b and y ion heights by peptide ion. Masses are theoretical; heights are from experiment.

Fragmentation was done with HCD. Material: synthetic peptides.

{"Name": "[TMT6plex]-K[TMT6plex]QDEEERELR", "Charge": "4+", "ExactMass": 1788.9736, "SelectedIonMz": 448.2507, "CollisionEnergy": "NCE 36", "msms": [[351.6983,100,"y5^2"],[415.7604,94,"b3^2"],[544.8030,63,"b5^2"],[288.2030,47,"y2"],[480.7409,47,"y7^2"],[480.2817,45,"b4^2"],[175.1190,42,"y1"],[287.1770,25,"y4^2"],[501.5999,20,"b8^3"],[417.2456,17,"y3"],[458.5857,13,"b7^3"],[416.2196,12,"y6^2"],[602.2836,11,"y9^2"],[609.3243,10,"b6^2"],[358.2470,8,"b2^2"],[294.2177,5,"b1^2"]]}

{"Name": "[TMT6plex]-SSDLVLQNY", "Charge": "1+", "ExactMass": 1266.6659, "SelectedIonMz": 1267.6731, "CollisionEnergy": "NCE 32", "msms": [[731.4137,100,"b5"],[519.2612,90,"b3"],[632.3453,84,"b4"],[844.4977,46,"b6"],[972.5563,23,"b7"],[1086.5992,9,"b8"],[317.2022,6,"b1"],[404.2343,4,"b2"]]}

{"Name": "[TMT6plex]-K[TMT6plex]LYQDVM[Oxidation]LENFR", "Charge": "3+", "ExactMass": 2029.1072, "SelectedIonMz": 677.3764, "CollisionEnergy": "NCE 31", "msms": [[553.8342,100,"b5^2"],[432.2914,28,"b3^2"],[603.3683,28,"b6^2"],[350.7597,20,"b2^2"],[496.3207,19,"b4^2"],[676.8860,19,"b7^2"],[436.2303,17,"y3"],[175.1190,16,"y1"],[294.2177,13,"b1^2"],[924.4608,12,"y7"],[797.9494,9,"b9^2"],[565.2729,6,"y4"],[733.4281,6,"b8^2"],[825.3923,6,"y6"],[854.9708,6,"b10^2"],[928.5051,6,"b11^2"],[1039.4877,6,"y8"],[1167.5463,5,"y9"],[587.4281,4,"b1"],[322.1874,3,"y2"],[700.5121,3,"b2"],[1106.6610,3,"b5"],[1330.6096,3,"y10"],[991.6341,2,"b4"],[1205.7294,2,"b6"],[1443.6937,1,"y11"]]}

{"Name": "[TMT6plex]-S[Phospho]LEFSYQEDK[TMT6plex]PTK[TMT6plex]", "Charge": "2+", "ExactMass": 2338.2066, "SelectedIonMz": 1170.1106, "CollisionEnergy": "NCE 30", "msms": [[931.6341,100,"y4"],[574.3762,46,"y3"],[376.2757,20,"y1"],[1408.5872,15,"b9"],[397.1686,12,"b1"],[639.2952,12,"b3"],[1046.6610,12,"y5"],[786.3636,10,"b4"],[972.0300,9,"y12^2"],[1175.7036,9,"y6"],[1553.8575,8,"y9"],[1303.7622,6,"y7"],[1700.9259,6,"y10"],[850.9666,5,"y10^2"],[733.9164,4,"y8^2"],[1466.8256,4,"y8"],[477.3234,3,"y2"],[652.3847,3,"y7^2"],[777.4324,3,"y9^2"],[915.4879,2,"y11^2"]]}

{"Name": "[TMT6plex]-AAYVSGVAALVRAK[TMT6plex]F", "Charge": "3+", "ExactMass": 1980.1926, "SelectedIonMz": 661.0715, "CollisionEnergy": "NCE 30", "msms": [[841.0035,100,"y14^2"],[301.2073,76,"b1"],[674.4191,76,"y11^2"],[805.4850,76,"y13^2"],[594.3813,69,"y3"],[372.2444,52,"b2"],[723.9533,48,"y12^2"],[634.3762,45,"b4"],[694.4166,45,"b12^2"],[877.4981,40,"b7"],[535.3077,38,"b3"],[778.4297,33,"b6"],[630.9031,29,"y10^2"],[1019.5723,26,"b9"],[523.3442,17,"y2"],[721.4082,17,"b5"],[948.5352,17,"b8"],[166.0863,14,"y1"],[425.2790,14,"y5^2"]]}

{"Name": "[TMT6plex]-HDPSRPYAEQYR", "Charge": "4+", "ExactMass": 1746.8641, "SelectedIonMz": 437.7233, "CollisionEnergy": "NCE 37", "msms": [[367.2291,100,"b1"],[184.1182,96,"b1^2"],[633.8149,92,"y10^2"],[482.2561,85,"b2"],[175.1190,66,"y1"],[926.4366,41,"y7"],[338.1823,39,"y2"],[466.2408,39,"y3"],[241.6317,35,"b2^2"],[585.2885,33,"y9^2"],[541.7827,29,"b7^2"],[595.2834,27,"y4"],[666.3206,15,"y5"],[411.7246,11,"b5^2"],[274.8188,6,"b5^3"],[463.7220,5,"y7^2"],[641.8225,5,"b9^2"],[829.3839,5,"y6"]]}